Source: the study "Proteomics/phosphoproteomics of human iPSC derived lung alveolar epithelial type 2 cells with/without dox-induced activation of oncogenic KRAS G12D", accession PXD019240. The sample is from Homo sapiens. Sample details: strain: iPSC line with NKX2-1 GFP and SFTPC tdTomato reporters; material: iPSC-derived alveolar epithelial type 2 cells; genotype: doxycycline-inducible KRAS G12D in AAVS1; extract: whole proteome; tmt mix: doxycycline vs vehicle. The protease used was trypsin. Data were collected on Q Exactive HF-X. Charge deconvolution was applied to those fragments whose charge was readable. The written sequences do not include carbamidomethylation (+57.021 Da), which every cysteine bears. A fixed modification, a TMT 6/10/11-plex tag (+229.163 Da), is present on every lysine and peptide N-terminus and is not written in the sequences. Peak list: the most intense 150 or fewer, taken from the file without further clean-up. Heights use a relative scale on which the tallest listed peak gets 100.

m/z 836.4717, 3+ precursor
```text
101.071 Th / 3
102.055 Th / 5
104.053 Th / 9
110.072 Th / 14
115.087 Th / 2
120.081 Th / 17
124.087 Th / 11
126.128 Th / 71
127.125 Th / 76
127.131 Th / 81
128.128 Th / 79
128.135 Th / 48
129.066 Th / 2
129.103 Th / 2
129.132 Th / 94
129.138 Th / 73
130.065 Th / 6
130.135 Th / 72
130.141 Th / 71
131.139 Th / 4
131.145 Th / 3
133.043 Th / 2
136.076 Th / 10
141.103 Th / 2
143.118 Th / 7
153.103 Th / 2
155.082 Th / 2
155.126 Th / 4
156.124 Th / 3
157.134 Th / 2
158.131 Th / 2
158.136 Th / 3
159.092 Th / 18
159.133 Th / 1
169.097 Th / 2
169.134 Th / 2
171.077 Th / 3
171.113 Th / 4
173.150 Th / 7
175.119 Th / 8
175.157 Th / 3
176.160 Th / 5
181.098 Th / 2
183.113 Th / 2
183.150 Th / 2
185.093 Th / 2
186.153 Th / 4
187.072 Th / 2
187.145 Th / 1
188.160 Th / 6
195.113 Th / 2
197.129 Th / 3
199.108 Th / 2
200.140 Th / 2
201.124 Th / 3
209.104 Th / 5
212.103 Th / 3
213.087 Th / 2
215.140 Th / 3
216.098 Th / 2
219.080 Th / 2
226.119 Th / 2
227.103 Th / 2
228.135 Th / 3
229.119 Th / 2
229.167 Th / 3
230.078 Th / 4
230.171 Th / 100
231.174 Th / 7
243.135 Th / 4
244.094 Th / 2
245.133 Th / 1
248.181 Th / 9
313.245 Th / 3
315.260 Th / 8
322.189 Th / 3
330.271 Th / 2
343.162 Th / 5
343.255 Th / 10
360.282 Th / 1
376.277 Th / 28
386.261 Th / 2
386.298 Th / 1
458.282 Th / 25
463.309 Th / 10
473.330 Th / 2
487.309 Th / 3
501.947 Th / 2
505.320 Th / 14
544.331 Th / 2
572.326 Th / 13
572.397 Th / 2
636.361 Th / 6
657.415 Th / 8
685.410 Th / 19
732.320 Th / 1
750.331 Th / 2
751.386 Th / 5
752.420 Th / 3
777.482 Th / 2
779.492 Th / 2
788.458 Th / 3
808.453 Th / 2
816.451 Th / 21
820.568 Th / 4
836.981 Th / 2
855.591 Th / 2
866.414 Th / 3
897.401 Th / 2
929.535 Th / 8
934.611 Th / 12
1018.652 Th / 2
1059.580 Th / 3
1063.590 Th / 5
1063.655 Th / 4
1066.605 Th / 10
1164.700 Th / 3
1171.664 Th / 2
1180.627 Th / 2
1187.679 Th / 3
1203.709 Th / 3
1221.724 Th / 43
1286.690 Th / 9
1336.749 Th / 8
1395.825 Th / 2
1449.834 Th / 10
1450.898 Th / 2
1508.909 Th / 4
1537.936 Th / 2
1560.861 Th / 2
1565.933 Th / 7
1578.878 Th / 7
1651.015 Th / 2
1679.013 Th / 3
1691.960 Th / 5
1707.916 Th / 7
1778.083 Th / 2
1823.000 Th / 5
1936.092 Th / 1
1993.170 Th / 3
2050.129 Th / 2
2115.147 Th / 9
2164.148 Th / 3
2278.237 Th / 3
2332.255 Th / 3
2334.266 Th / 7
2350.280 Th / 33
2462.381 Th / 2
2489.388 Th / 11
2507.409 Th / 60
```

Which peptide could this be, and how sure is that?
LDNLMLELDGTENKSK
Confidence: firm

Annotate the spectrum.
376.277 is y1 +K; 463.309 is y2 +S; 820.568 is y3 +K; 934.611 is y4 +N; 1063.655 is y5 +E; 1164.700 is y6 +T; 1221.724 is y7 +G; 1336.749 is y8 +D; 1449.834 is y9 +L; 1578.878 is y10 +E; 1691.960 is y11 +L; 1823.000 is y12 +M; 1936.092 is y13 +L; 2050.129 is y14 +N; 343.255 is b1 +L; 458.282 is b2 +D; 572.326 is b3 +N; 685.410 is b4 +L; 816.451 is b5 +M; 929.535 is b6 +L; 1171.664 is b8 +EL; 1286.690 is b9 +D; 1203.709 is y7-H2O; 1560.861 is y10-H2O; 315.260 is a1; 544.331 is a3; 657.415 is a4; 788.458 is a5; 2507.409 is p; 343.162 is internal-DNL; 102.055 is immonium E; 104.053 is immonium M; 230.171 is whole tag; 126.128 is reporter ion; 127.125 is reporter ion; 127.131 is reporter ion; 128.128 is reporter ion; 128.135 is reporter ion; 129.132 is reporter ion; 129.138 is reporter ion; 130.135 is reporter ion; 130.141 is reporter ion; 131.139 is reporter ion; 131.145 is reporter ion; 231.174 is whole tag 13C

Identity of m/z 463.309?
m/z 463.309 = y2; the last 2 residues (SK), charge 1+.